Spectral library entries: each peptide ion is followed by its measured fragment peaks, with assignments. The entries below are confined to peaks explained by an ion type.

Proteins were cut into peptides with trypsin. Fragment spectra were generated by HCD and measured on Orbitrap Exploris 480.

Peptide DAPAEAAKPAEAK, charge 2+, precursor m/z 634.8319
129.103	281	y1-H2O
130.087	24	y1-NH3
141.103	57	internal AP-CO
147.113	59	y1
159.077	101	a2
169.098	145	internal AP
187.073	55	b2
200.141	35	y2-H2O
218.151	155	y2
272.125	16	internal AEA
284.126	77	b3
298.141	160	internal PAE
355.165	38	b4
369.179	90	b8-NH3++
448.750	21	y9-H2O++
457.749	62	y9++
466.191	16	b5-H2O
484.210	31	b5
493.272	69	y10++
497.277	35	y5-H2O
515.286	248	y5
532.797	47	y11-H2O++
537.231	17	b6-H2O
541.799	999	y11++
555.244	25	b6
568.312	57	y12-H2O++
577.316	69	y12++
643.382	78	y6
714.418	137	y7
785.459	174	y8
896.488	24	y9-H2O
914.495	147	y9
985.537	143	y10
1051.511	30	b11
1082.588	76	y11
P(correct): 0.99

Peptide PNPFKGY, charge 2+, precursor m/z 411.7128
120.081	148	immonium F
136.076	160	immonium Y
182.082	102	y1
184.109	443	a2
195.078	68	b2-NH3
212.104	886	b2
217.135	150	internal PF-CO
239.104	69	y2
245.130	264	internal PF
276.173	188	internal FK
306.166	109	y5++
354.673	31	y6-NH3++
359.175	97	internal NPF
367.199	590	y3
373.226	298	internal PFK
430.250	139	internal PFKG
487.270	80	internal NPFK
514.268	209	y4
611.322	999	y5
708.339	46	y6-NH3
725.365	155	y6
P(correct): 0.99

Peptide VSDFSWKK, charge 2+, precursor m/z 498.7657
120.081	158	immonium F
129.103	294	y1-H2O
130.087	72	y1-NH3
147.114	124	y1
159.093	108	immonium W
159.114	281	a2
169.098	41	b2-H2O
187.109	185	b2
203.068	34	internal SD
235.110	47	internal FS
257.198	29	y2-H2O
275.210	130	y2
284.126	66	b3-H2O
302.136	57	b3
315.182	81	internal WK
348.199	48	y5++
350.137	54	internal SDF
405.714	52	y6++
449.229	287	y7++
461.291	82	y3
548.323	213	y4
695.390	277	y5
810.419	491	y6
879.441	72	y7-H2O
897.452	999	y7
P(correct): 0.99

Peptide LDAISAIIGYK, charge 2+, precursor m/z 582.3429
129.103	98	y1-H2O
136.077	61	immonium Y
147.114	94	y1
157.134	217	internal AI-CO
171.115	75	internal IG
185.129	77	internal AI
187.074	42	internal DA
201.124	258	a2
229.119	682	b2
272.161	88	a3
300.156	524	b3
310.179	64	y2
385.248	105	internal ISAI
480.287	263	y4
593.369	92	y5
664.409	190	y6
751.439	999	y7
864.526	288	y8
935.563	406	y9
1050.593	298	y10
P(correct): 0.99

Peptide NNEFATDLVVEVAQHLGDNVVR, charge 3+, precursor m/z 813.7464
120.082	496	immonium F
212.068	464	b2-NH3
214.121	236	internal NV
229.096	996	b2
244.095	383	internal NE
341.113	374	b3-NH3
358.138	999	b3
487.297	382	y4
659.352	416	y6
718.393	332	y13++
772.437	421	y7
909.487	591	y8
932.500	479	y17++
933.000	708	y17++ isotope
968.028	503	y18++
968.532	703	y18++ isotope
1041.560	414	y19++
1108.598	258	y10
P(correct): 0.90

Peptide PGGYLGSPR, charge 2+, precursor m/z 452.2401
127.087	136	a2
136.076	99	immonium Y
155.083	176	b2
175.121	186	y1
212.105	138	b3
255.147	65	y2-NH3
272.174	125	y2
347.175	145	a4
375.165	110	b4
416.228	306	y4
529.313	270	y5
692.376	132	y6
749.398	368	y7
806.421	999	y8
P(correct): 0.99